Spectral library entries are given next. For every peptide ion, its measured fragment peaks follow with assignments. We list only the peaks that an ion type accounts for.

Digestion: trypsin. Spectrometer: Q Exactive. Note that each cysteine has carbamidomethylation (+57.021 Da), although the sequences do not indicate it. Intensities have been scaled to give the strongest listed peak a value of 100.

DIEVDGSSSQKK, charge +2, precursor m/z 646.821
m_z:102.055, ab:2, annotation:imm. E
m_z:129.103, ab:10, annotation:y1-H2O
m_z:147.113, ab:3, annotation:y1
m_z:201.124, ab:100, annotation:a2
m_z:229.118, ab:43, annotation:b2
m_z:275.209, ab:4, annotation:y2
m_z:358.161, ab:33, annotation:b3
m_z:361.196, ab:3, annotation:y7(2+)
m_z:385.255, ab:3, annotation:y3-H2O
m_z:403.270, ab:2, annotation:y3
m_z:418.709, ab:2, annotation:y8(2+)
m_z:577.334, ab:5, annotation:y5
m_z:664.358, ab:4, annotation:y6
m_z:721.384, ab:49, annotation:y7
m_z:819.387, ab:3, annotation:y8-NH3
m_z:836.412, ab:72, annotation:y8
m_z:935.483, ab:40, annotation:y9
m_z:1046.507, ab:17, annotation:y10-H2O
m_z:1064.521, ab:33, annotation:y10
Reliability: 99%

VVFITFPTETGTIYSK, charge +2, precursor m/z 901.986
m_z:171.149, ab:15, annotation:a2
m_z:199.145, ab:33, annotation:b2
m_z:233.165, ab:16, annotation:int FI-CO
m_z:234.146, ab:5, annotation:y2
m_z:247.145, ab:10, annotation:int VF
m_z:261.160, ab:9, annotation:int FI
m_z:328.150, ab:5, annotation:int PTE
m_z:344.197, ab:18, annotation:int FIT-H2O
m_z:346.213, ab:27, annotation:b3
m_z:362.208, ab:8, annotation:int FIT
m_z:397.209, ab:8, annotation:y3
m_z:510.293, ab:7, annotation:y4
m_z:587.268, ab:7, annotation:int PTETGT
m_z:664.332, ab:4, annotation:y12-NH3(2+)
m_z:668.362, ab:9, annotation:y6
m_z:769.411, ab:14, annotation:y7
m_z:898.452, ab:6, annotation:y8
m_z:999.502, ab:9, annotation:y9
m_z:1078.544, ab:11, annotation:y10-H2O
m_z:1096.555, ab:100, annotation:y10
m_z:1243.623, ab:25, annotation:y11
m_z:1344.671, ab:27, annotation:y12
m_z:1457.760, ab:4, annotation:y13
Reliability: 99%

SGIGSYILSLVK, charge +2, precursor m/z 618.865
m_z:129.103, ab:77, annotation:y1-H2O
m_z:130.087, ab:33, annotation:y1-NH3
m_z:136.076, ab:46, annotation:imm. Y
m_z:147.113, ab:65, annotation:y1
m_z:258.145, ab:86, annotation:b3
m_z:446.295, ab:54, annotation:y4
m_z:559.379, ab:52, annotation:y5
m_z:672.462, ab:25, annotation:y6
m_z:835.519, ab:26, annotation:y7
m_z:979.570, ab:100, annotation:y9
Reliability: 99%

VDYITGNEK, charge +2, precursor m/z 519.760
m_z:129.103, ab:11, annotation:y1-H2O
m_z:130.087, ab:6, annotation:y1-NH3
m_z:136.076, ab:100, annotation:imm. Y
m_z:147.113, ab:9, annotation:y1
m_z:159.076, ab:4, annotation:int TG
m_z:172.071, ab:3, annotation:int GN
m_z:187.108, ab:21, annotation:a2
m_z:215.103, ab:22, annotation:b2
m_z:215.139, ab:4, annotation:int IT
m_z:244.093, ab:4, annotation:int NE
m_z:249.160, ab:19, annotation:int YI-CO
m_z:251.103, ab:9, annotation:int DY-CO
m_z:258.146, ab:11, annotation:y2-H2O
m_z:273.120, ab:8, annotation:int TGN
m_z:276.156, ab:11, annotation:y2
m_z:277.155, ab:3, annotation:int YI
m_z:279.097, ab:7, annotation:int DY
m_z:373.171, ab:6, annotation:y3-NH3
m_z:378.166, ab:5, annotation:b3
m_z:390.198, ab:7, annotation:y3
m_z:402.161, ab:9, annotation:int TGNE
m_z:447.220, ab:22, annotation:y4
m_z:530.255, ab:5, annotation:y5-H2O
m_z:531.242, ab:6, annotation:y5-NH3
m_z:548.268, ab:60, annotation:y5
m_z:661.354, ab:22, annotation:y6
m_z:824.414, ab:16, annotation:y7
m_z:939.443, ab:12, annotation:y8
Reliability: 99%